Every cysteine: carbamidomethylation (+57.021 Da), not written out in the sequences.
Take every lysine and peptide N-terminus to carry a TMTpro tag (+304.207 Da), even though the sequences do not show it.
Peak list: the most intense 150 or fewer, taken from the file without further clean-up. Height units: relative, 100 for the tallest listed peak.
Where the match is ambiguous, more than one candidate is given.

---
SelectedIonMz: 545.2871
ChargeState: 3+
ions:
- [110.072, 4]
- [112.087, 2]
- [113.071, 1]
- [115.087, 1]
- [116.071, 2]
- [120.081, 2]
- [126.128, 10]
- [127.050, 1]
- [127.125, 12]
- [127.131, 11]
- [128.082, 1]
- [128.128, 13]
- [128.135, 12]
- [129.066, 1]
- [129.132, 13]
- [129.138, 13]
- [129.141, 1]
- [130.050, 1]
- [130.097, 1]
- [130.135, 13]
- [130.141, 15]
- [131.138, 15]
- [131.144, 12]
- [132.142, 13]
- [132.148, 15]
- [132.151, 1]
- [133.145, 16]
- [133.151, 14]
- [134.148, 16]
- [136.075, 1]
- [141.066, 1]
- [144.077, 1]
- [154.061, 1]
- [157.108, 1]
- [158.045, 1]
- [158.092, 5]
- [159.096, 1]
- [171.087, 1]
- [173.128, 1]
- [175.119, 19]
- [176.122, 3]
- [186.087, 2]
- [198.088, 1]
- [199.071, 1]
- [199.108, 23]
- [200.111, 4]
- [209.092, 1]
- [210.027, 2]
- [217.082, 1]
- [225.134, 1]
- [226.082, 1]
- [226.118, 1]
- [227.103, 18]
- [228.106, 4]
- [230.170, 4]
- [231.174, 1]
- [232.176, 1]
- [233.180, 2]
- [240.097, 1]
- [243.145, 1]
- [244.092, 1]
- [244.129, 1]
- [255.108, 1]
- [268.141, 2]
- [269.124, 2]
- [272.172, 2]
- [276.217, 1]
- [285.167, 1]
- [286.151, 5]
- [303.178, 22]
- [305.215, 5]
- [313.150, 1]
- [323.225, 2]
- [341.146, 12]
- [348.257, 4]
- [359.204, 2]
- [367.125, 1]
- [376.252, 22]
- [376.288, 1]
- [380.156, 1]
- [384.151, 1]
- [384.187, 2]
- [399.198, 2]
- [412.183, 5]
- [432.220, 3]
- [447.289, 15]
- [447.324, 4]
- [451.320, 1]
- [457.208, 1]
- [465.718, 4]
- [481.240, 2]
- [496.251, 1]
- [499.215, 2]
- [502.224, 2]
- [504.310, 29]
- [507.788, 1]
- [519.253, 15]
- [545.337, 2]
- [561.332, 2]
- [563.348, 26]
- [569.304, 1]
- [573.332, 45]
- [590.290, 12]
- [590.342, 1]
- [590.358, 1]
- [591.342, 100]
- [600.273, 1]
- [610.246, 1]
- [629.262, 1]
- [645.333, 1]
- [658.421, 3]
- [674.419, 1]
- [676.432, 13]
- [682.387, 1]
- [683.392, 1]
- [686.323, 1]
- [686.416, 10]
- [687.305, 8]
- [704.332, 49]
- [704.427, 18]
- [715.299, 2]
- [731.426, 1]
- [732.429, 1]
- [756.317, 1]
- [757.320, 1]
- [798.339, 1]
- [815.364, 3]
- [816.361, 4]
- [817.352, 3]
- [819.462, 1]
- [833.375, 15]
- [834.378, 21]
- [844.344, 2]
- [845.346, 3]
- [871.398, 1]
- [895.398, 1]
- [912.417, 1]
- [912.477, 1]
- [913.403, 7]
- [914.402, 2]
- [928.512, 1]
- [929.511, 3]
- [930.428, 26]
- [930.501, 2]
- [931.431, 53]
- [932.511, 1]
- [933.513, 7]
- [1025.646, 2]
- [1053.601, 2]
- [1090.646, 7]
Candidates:
1) AAGSIPENASEQR	secure
Theoretical neutral mass: 1632.8392 Da
Intensity explained: 80%
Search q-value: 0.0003
Protein's organism: Python bivittatus
Precursor neutral mass: 1632.839 Da
Order taken from the database: none
Peak annotations: 175.119 y1, 303.178 y2, 432.220 y3, 519.253 y4, 590.290 y5, 704.332 y6, 833.375 y7, 930.428 y8, 465.718 y8^2, 376.252 b1, 447.289 b2, 504.310 b3, 591.342 b4, 704.427 b5, 157.108 y1-H2O, 158.092 y1-NH3, 285.167 y2-H2O, 286.151 y2-NH3, 502.224 y4-NH3, 686.323 y6-H2O, 687.305 y6-NH3, 815.364 y7-H2O, 912.417 y8-H2O, 913.403 y8-NH3, 457.208 y8-NH3^2, 573.332 b4-H2O, 686.416 b5-H2O, 348.257 a1, 563.348 a4, 676.432 a5, 129.066 int(AG), 186.087 int(NA), 199.071 int(SE-H2O), 199.108 int(PE-CO), 209.092 int(PE-H2O), 217.082 int(SE), 226.082 int(EN-H2O), 227.103 int(PE), 244.092 int(EN), 341.146 int(PEN), 412.183 int(PENA), 499.215 int(PENAS), 112.087 imm(R-NH3), 305.215 tag ion, 126.128 reporter, 127.125 reporter, 127.131 reporter, 128.128 reporter, 128.135 reporter, 129.132 reporter, 129.138 reporter, 129.141 reporter, 130.135 reporter, 130.141 reporter, 131.138 reporter, 131.144 reporter, 132.142 reporter, 132.148 reporter, 132.151 reporter, 133.145 reporter, 133.151 reporter, 134.148 reporter, 159.096 y1-NH3 M+1, 176.122 y1 M+1, 200.111 int(PE-CO) M+1, 228.106 int(PE) M+1, 914.402 y8-NH3 M+1

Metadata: Taxonomy: Python bivittatus. Sample conditions: material: heart ventricle tissue; mixed: pooled feeding timepoints (TMT multiplex). Protein cleavage by trypsin. The peptides were measured on Q Exactive HF-X. The peak lists were processed by MaxQuant, which moves fragments of known charge to their 1+ m/z.